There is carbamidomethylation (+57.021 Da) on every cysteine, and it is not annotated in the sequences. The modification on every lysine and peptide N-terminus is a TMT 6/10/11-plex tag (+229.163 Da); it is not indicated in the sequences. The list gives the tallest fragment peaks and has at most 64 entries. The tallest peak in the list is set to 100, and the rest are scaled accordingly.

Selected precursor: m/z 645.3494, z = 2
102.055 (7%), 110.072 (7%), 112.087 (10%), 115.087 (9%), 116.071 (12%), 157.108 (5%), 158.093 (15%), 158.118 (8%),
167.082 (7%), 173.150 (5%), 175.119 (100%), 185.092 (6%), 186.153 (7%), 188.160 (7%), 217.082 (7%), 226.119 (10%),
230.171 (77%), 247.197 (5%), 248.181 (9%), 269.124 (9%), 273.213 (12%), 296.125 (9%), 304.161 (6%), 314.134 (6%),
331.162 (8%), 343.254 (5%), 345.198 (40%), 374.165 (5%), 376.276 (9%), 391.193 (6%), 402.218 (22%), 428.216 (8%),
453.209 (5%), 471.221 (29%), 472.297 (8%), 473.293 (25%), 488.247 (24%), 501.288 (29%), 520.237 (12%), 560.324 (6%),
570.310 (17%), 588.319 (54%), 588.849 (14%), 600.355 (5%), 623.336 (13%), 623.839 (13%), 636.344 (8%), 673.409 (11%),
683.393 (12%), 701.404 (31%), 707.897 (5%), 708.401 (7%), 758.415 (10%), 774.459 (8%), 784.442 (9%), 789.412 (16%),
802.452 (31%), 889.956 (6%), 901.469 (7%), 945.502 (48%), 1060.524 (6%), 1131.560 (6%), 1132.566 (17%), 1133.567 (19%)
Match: DGVSITPSER - 0.99
Mods: only the fixed ones
Elemental formula: C51[13C]4H93N14[15N]O20
Calculated mass: 1288.6826 Da
Mass error: +1.3 ppm
Bonds covered: 9 of 9
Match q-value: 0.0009
From protein: Titin (Ttn, A2ASS6)
Location: 6910-6919
Species: Mus musculus
Order not fixed by the main ion series: none
Identified fragments:
175.119,y1 +R
304.161,y2 +E
391.193,y3 +S
488.247,y4 +P
789.412,y7 +SIT
945.502,y9 +GV
345.198,b1 +D
402.218,b2 +G
501.288,b3 +V
588.319,b4 +S
701.404,b5 +I
802.452,b6 +T
157.108,y1-H2O
158.093,y1-NH3
374.165,y3-NH3
471.221,y4-NH3
570.310,b4-H2O
683.393,b5-H2O
784.442,b6-H2O
473.293,a3
560.324,a4
673.409,a5
774.459,a6
636.344,prec-H2O²⁺
167.082,int PS-H2O
185.092,int PS
217.082,int SE
296.125,int PSE-H2O
314.134,int PSE
102.055,imm. E
112.087,imm. R-NH3
230.171,whole tag

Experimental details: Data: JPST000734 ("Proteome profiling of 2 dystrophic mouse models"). The biological source of the sample is Mus musculus. The sample: strain: C57BL/6 background; material: tibialis anterior muscle; health: mixed: healthy and Duchenne muscular dystrophy models; multiplexed genotypes: wild type, mdx, mdx52 (3 mice each); fraction: IEF fraction 32. Proteins were proteolysed with trypsin. The measurements used Q Exactive as the mass spectrometer and HCD for fragmentation.